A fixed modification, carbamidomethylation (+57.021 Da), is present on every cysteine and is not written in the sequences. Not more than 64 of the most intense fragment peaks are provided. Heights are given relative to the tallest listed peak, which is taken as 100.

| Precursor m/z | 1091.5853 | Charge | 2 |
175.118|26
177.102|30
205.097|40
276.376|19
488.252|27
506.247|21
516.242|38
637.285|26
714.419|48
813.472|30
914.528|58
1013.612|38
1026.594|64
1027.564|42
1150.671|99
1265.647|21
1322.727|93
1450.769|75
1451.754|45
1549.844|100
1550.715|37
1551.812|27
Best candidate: GFESLVVQGDHVTVGQQLIR
ID confidence: 0.90
Elemental formula: C96H156N28O30
Calculated mass: 2181.1542 Da
Precursor mass error: +0.8 ppm
Share of listed intensity explained: 64%
Bond coverage: 9 of 19
From protein: PTS system sucrose-specific EIIBCA component (SP_1884, A0A0H2URK8)
Residues: 587-606
Organism: Streptococcus pneumoniae
Measured neutral mass: 2181.156 Da
Labelled peaks: y1 = 175.118; a2 = 177.102; b2 = 205.097; b5-H2O = 516.242; y6 = 714.419; y8 = 914.528; y9 = 1013.612; y10 = 1150.671; y12 = 1322.727; y13 = 1450.769; y14 = 1549.844

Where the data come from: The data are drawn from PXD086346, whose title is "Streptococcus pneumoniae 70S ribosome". Organism(s): Streptococcus pneumoniae TIGR4. Experimental condition: strain: TIGR4; material: purified 70S ribosome; genotype: wild type; extract: in-gel trypsin digest, three gel slices. Proteolysis was carried out with trypsin. Mass spectrometer used: Q Exactive HF.